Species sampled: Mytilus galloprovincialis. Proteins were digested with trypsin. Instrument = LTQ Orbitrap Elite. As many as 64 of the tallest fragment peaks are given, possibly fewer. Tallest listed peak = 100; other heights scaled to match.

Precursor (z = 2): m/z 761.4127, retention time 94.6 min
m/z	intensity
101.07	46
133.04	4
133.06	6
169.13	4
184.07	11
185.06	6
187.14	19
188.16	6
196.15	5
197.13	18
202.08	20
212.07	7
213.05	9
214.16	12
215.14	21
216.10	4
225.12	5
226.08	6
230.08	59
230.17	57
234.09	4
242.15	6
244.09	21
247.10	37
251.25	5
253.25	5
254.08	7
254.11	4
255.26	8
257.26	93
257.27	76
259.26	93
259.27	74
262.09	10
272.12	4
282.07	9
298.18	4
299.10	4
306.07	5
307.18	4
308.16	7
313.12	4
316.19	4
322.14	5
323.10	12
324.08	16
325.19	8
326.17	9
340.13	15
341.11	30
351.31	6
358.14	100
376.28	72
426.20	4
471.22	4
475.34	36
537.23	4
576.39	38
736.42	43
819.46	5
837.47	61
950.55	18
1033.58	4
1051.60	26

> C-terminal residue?
K, that is, lysine.

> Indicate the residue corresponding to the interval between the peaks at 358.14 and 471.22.
The match is leucine or isoleucine (L/I): gap 113.08, residue mass 113.08.

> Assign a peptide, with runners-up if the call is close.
{"NDQITLTC[Carbamidomethyl]TVK[TMT6plex]": "99%"}

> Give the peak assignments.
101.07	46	imm. Q
133.04	4	imm. C(cam)
133.06	6	n/a
169.13	4	n/a
184.07	11	n/a
185.06	6	n/a
187.14	19	internal IT-28
188.16	6	n/a
196.15	5	n/a
197.13	18	internal IT-18
202.08	20	a2
212.07	7	b2-18
213.05	9	b2-17
214.16	12	internal QI-28
215.14	21	internal IT
216.10	4	internal DQ-28
225.12	5	n/a
226.08	6	n/a
230.08	59	b2
230.17	57	tag ion
234.09	4	internal TC[Carbamidomethyl]-28
242.15	6	internal QI
244.09	21	internal DQ
247.10	37	n/a
251.25	5	n/a
253.25	5	n/a
254.08	7	n/a
254.11	4	n/a
255.26	8	n/a
257.26	93	n/a
257.27	76	n/a
259.26	93	n/a
259.27	74	n/a
262.09	10	internal TC[Carbamidomethyl]
272.12	4	n/a
282.07	9	n/a
298.18	4	internal TLT-18
299.10	4	n/a
306.07	5	n/a
307.18	4	n/a
308.16	7	n/a
313.12	4	n/a
316.19	4	internal TLT
322.14	5	n/a
323.10	12	n/a
324.08	16	n/a
325.19	8	n/a
326.17	9	n/a
340.13	15	b3-18
341.11	30	b3-17
351.31	6	n/a
358.14	100	b3
376.28	72	y1
426.20	4	n/a
471.22	4	b4
475.34	36	y2
537.23	4	n/a
576.39	38	y3
736.42	43	y4
819.46	5	y5-18
837.47	61	y5
950.55	18	y6
1033.58	4	n/a
1051.60	26	y7

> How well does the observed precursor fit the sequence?
The mass error is +2.4 ppm, as the calculated m/z is 761.4108.